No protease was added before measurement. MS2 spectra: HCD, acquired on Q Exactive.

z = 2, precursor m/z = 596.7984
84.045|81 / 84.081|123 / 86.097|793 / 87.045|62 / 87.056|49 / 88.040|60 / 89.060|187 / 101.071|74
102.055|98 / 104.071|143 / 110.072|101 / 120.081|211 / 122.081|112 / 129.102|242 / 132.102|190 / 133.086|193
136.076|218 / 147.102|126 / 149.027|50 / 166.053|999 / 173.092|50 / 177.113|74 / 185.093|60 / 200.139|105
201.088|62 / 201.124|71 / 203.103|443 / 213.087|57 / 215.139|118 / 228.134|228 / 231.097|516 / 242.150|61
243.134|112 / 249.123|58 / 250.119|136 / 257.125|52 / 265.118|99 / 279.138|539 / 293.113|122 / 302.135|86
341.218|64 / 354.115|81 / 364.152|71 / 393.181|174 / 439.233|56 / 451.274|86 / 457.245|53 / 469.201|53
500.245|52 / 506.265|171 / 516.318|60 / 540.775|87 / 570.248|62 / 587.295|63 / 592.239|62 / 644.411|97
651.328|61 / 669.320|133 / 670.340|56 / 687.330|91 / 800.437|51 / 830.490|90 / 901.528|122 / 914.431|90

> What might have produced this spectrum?
1. TEAGQTVINIM[Oxidation] | near certain

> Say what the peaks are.
84.045: immonium E-H2O, 86.097: immonium L/I, 87.056: immonium N, 101.071: immonium Q, 102.055: immonium E, 166.053: y1, 173.092: int EA-CO, 200.139: int IN-CO, 201.088: int EA, 201.124: int TV, 203.103: a2, 213.087: b2-H2O, 215.139: y2-CH4SO, 228.134: int IN, 231.097: b2, 257.125: int AGQ, 279.138: y2, 302.135: b3, 341.218: int INI, 393.181: y3, 469.201: b5-H2O, 506.265: y4, 570.248: b6-H2O, 669.320: b7-H2O, 687.330: b7
Another precursor seems to contribute: YEAWKVREL [z=2] - 132.102: y1, 293.113: b2, 364.152: b3, 516.318: y4, 644.411: y5, 830.490: y6, 901.528: y7